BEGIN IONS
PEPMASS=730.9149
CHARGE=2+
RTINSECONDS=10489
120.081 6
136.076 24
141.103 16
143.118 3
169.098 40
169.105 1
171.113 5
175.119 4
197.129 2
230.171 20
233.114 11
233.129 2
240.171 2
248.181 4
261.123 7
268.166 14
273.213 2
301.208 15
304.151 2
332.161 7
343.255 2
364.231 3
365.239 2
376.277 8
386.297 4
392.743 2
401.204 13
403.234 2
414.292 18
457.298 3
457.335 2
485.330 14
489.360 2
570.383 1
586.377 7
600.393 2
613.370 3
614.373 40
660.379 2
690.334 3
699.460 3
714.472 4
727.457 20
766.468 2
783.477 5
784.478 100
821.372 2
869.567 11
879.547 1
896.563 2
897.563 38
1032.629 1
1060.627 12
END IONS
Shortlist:
  [TMT6plex]-AIAELGIYPAVD: confident, 99%
PTMs: a TMT 6/10/11-plex tag on the N-terminus | Theoretical neutral mass: 1459.8125 Da | Bond coverage: 10 of 11 | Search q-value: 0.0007 | Protein match: ATP synthase F(1) complex subunit beta, mitochondrial (ATP5F1B, P06576) | Species: Homo sapiens | Precursor neutral mass: 1459.815 Da | Specificity: one end was not made by the enzyme | Residues the ladder does not order: V11-D12
Peak annotations:
mz,ion
136.076,Y immonium
141.103,int PA-CO
143.118,int LG-CO
169.098,int PA
171.113,int LG
230.171,intact tag
233.114,y2
233.129,int YP-CO
261.123,int YP
268.166,int PAV
273.213,a1
301.208,b1
304.151,y3
332.161,int YPA
386.297,a2
401.204,y4
414.292,b2
457.335,a3
485.330,b3
586.377,a4
614.373,b4
699.460,a5
727.457,b5
766.468,b6-H2O
784.478,b6
869.567,a7
879.547,b7-H2O
897.563,b7
1032.629,a8
1060.627,b8

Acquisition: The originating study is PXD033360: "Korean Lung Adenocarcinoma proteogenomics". This sample is of Homo sapiens origin. Experimental condition: material: lung tissue; clinical group: never-smoker lung adenocarcinoma without EGFR or ALK alteration; extract: tryptic peptides, high-pH reversed-phase fraction, global proteome; fraction: 17. The digesting enzyme was trypsin. MS2 spectra: HCD, acquired on Q Exactive.